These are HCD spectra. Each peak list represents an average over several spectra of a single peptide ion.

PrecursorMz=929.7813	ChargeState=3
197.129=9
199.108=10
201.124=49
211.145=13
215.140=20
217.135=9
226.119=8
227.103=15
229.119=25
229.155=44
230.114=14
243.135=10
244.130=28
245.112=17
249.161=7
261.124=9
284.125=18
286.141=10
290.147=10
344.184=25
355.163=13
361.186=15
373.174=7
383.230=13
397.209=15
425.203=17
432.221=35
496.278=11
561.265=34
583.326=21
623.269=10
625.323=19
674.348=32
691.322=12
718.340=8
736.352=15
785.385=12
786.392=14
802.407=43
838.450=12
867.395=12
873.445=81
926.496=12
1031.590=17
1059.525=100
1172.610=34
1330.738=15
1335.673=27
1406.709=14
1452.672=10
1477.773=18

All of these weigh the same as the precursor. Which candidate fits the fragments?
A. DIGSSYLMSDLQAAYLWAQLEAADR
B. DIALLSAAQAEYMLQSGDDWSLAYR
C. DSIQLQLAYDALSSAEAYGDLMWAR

Chosen: A (DIGSSYLMSDLQAAYLWAQLEAADR). b and y ion matches: 18 for A, 1 for B and 3 for C.

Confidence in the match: almost certain
Fragment ions:
a2 201.124
int LE-CO 215.140
b2 229.119
int LE 243.135
b3 286.141
y2 290.147
b4-H2O 355.163
y3 361.186
b4 373.174
y4 432.221
y5 561.265
b6 623.269
y6 674.348
b7-H2O 718.340
b7 736.352
y7-NH3 785.385
y7 802.407
b8 867.395
y8 873.445
y9 1059.525
y10 1172.610
y11 1335.673
y12 1406.709
b14 1452.672